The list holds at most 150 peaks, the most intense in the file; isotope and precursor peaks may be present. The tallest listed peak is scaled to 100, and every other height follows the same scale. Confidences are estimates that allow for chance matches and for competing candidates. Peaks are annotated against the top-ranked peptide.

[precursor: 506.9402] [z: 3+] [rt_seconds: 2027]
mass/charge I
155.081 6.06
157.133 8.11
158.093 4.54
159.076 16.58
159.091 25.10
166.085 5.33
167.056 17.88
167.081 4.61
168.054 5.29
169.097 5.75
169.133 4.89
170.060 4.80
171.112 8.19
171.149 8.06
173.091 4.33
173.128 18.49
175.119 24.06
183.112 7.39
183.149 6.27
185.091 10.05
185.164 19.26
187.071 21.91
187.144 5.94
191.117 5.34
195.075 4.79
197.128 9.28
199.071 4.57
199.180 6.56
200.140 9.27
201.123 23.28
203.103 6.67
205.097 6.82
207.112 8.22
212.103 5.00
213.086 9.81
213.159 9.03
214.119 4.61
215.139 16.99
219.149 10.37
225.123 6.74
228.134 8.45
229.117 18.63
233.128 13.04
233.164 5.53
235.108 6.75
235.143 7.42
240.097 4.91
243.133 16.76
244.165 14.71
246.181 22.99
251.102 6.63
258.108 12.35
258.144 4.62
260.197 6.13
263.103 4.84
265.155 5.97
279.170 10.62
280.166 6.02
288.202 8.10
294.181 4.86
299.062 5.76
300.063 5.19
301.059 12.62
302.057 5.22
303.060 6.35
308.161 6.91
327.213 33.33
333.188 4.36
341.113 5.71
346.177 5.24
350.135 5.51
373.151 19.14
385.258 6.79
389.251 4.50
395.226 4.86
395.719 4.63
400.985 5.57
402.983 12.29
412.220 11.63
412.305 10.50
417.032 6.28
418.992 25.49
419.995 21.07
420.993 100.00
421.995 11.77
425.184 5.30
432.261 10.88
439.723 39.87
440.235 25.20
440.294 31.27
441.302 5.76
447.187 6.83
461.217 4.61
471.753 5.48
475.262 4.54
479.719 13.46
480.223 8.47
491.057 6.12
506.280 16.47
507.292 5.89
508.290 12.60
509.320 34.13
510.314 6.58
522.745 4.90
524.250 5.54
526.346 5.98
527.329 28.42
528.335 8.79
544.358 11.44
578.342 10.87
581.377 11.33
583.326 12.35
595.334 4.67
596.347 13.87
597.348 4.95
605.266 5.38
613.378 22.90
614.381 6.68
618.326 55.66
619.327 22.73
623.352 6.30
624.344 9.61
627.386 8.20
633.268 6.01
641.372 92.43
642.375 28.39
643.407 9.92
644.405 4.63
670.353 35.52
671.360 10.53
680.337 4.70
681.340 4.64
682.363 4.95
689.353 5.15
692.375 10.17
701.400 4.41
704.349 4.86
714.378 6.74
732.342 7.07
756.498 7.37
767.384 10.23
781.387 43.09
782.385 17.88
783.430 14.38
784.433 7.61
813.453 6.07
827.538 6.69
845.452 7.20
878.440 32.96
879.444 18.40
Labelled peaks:
mz,ion
246.181,y2
432.261,y3
618.326,y5
781.387,y6
878.440,y7
439.723,y7²⁺
327.213,b3
440.294,b4
527.329,b5
641.372,b6
509.320,b5-H2O
624.344,b6-NH3
412.305,a4
613.378,a6
350.135,internal-YGE
373.151,internal-GEW
412.220,internal-LSNP
447.187,internal-PYGE
633.268,internal-PYGEW
159.091,imm. W
528.335,b5+i
614.381,a6+i
619.327,y5+i
642.375,b6+i
782.385,y6+i
879.444,y7+i
Leading candidate: RVALSNPYGEWVK (99%)
Formula: C70H107N19O19
Theoretical neutral mass: 1517.7991 Da
Precursor mass error: -0.2 ppm
Share of listed intensity explained: 35%
Cleavages seen: 8 of 12
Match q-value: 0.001

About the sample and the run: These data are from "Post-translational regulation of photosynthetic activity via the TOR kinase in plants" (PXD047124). Sample organism: Nicotiana benthamiana. Digestion was done with trypsin. Run on Q Exactive, fragmented with HCD.